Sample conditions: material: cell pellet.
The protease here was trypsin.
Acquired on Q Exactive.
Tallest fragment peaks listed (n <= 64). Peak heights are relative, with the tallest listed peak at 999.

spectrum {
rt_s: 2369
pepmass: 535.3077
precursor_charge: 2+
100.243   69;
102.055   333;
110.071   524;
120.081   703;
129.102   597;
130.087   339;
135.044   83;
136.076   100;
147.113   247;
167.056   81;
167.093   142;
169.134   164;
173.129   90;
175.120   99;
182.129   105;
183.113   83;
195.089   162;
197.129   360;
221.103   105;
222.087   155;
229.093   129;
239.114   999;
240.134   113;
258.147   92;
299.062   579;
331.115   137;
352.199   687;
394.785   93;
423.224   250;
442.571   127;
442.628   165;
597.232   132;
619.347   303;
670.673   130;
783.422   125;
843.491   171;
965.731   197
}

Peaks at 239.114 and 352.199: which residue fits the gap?
The peaks are 113.085 apart, matching leucine or isoleucine (L/I) with residue mass 113.084.

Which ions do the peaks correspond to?
| m/z | ion |
|---|---|
| 147.113 | y1 |
| 423.224 | y3 |
| 619.347 | y5 |
| 239.114 | b2 |
| 352.199 | b3 |
| 129.102 | y1-18 |
| 130.087 | y1-17 |
| 258.147 | y2-18 |
| 221.103 | b2-18 |
| 169.134 | VP-28 internal |
| 197.129 | VP internal |
| 102.055 | immonium E |
| 110.071 | immonium H |
| 120.081 | immonium F |

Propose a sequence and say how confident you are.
{"THLVPVFEK": "99%"}